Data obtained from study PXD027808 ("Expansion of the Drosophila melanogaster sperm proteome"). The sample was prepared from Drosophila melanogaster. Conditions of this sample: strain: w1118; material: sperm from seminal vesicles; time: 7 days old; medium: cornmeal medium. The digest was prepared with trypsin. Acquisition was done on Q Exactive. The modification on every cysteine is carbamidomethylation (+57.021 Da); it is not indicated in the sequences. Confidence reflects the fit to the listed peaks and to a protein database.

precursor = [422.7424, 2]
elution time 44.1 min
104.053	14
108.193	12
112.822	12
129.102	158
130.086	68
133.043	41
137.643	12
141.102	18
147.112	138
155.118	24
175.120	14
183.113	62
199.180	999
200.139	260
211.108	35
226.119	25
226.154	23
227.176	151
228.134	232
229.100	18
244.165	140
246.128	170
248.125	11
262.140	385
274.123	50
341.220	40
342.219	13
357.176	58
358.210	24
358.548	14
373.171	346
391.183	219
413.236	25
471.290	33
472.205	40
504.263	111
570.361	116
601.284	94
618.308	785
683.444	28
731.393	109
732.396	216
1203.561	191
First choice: LINIEDK
Confidence: 99%
Mass error: +0.1 ppm
Share of listed intensity explained: 76%
Bond coverage: 6 of 6
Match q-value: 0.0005
Precursor neutral mass: 843.470 Da
Residues the ladder does not order: none
Marked peaks: 199.180 = a2 | 618.308 = y5 | 262.140 = y2 | 373.171 = y3-18 | 200.139 = int(IN-28) | 228.134 = int(IN) | 391.183 = y3 | 129.102 = y1-18 | 227.176 = b2 | 147.112 = y1 | 504.263 = y4 | 731.393 = y6 | 601.284 = y5-17 | 130.086 = y1-17 | 357.176 = int(NIE) | 472.205 = int(NIED) | 341.220 = b3